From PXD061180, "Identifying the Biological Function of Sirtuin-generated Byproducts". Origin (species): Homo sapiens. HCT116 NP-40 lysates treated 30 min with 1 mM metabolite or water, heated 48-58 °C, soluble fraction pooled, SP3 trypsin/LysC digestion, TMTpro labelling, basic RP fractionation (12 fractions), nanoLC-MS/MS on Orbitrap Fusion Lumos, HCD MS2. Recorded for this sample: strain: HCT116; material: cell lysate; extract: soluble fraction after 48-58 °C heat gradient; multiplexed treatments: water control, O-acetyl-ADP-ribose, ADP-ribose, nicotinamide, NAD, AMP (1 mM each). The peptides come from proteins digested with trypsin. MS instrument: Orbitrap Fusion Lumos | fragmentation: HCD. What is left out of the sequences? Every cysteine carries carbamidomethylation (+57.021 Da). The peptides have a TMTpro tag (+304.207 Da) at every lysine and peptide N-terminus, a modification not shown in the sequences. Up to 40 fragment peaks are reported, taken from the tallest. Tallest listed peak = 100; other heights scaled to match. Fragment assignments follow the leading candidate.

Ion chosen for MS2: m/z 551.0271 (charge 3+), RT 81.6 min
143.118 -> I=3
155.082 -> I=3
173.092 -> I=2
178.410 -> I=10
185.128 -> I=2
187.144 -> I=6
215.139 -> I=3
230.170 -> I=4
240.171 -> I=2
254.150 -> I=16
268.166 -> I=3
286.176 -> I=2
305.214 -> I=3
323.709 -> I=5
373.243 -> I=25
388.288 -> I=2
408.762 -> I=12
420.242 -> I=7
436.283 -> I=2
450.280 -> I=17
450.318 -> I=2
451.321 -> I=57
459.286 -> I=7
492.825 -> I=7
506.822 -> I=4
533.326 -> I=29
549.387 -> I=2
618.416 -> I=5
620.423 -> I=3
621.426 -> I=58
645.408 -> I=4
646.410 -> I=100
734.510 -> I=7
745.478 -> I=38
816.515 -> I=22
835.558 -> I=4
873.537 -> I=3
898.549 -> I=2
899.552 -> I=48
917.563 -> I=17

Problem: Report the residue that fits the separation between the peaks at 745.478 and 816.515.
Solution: Measured gap 71.037 versus residue mass 71.037: a match to alanine (A).

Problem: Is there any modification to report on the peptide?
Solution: The answer is no.

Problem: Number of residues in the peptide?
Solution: 10 amino acid residues.

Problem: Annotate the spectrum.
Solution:
155.08: AT-18 internal
173.09: AT internal
185.13: IA internal
187.14: TI-28 internal
215.14: TI internal
268.17: ATI-18 internal
286.18: ATI internal
305.21: cleaved tag
420.24: b1
451.32: y1
533.33: b2
618.42: a3
621.43: y3
646.41: b3
734.51: y4
745.48: b4
816.52: b5
835.56: y5
899.55: b6-18
917.56: b6

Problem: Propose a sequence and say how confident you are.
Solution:
* DLIVATIAVK, 99%

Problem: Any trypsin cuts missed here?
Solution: None.

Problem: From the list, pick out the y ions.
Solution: y1, y3, y4 and y5.

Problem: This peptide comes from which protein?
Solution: Bifunctional purine biosynthesis protein ATIC (ATIC, P31939), residues 417 to 426.

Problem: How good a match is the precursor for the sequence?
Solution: Using the theoretical m/z of 551.0265, one obtains an error of +1.1 ppm.